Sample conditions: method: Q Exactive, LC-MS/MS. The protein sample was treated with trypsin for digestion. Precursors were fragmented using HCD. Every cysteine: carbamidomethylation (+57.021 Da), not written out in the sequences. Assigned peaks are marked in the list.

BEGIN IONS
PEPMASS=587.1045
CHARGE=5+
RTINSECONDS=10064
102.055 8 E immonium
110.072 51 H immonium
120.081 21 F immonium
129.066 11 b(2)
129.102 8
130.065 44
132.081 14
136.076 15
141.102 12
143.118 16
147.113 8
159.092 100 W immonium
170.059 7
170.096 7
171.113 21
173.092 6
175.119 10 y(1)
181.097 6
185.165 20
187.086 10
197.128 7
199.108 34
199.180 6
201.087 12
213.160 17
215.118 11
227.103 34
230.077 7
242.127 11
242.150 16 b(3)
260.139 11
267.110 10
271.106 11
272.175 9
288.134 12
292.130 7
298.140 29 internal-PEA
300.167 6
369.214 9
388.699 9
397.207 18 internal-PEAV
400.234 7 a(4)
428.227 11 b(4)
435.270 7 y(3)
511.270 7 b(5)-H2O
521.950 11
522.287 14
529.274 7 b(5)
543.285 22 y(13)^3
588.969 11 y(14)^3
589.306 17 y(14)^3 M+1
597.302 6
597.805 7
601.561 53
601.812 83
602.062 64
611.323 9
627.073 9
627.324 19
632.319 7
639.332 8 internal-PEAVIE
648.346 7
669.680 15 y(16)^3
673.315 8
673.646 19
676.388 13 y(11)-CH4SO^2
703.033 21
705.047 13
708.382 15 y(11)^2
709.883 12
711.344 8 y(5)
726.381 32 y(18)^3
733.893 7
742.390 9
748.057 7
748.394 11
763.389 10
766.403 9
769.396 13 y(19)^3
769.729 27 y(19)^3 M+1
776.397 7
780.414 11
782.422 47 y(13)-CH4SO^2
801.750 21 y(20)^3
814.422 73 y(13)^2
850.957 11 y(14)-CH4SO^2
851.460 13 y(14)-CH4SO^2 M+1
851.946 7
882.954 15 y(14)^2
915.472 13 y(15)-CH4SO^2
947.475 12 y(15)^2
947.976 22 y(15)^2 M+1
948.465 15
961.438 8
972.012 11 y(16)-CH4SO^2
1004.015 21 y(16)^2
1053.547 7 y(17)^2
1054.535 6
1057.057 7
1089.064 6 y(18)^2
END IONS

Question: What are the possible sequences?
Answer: AGLWTPEAVIEHPDAVRQLHM[Oxidation]EFLR, high

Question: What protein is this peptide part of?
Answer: S-methylmethionine--homocysteine S-methyltransferase BHMT2 (BHMT2, Q9H2M3), residues 41 to 65.

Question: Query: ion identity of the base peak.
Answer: m/z 159.092 is assigned as W immonium, that is, the immonium ion of tryptophan.

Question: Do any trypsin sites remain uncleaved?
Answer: Count: 1. Location: after R17.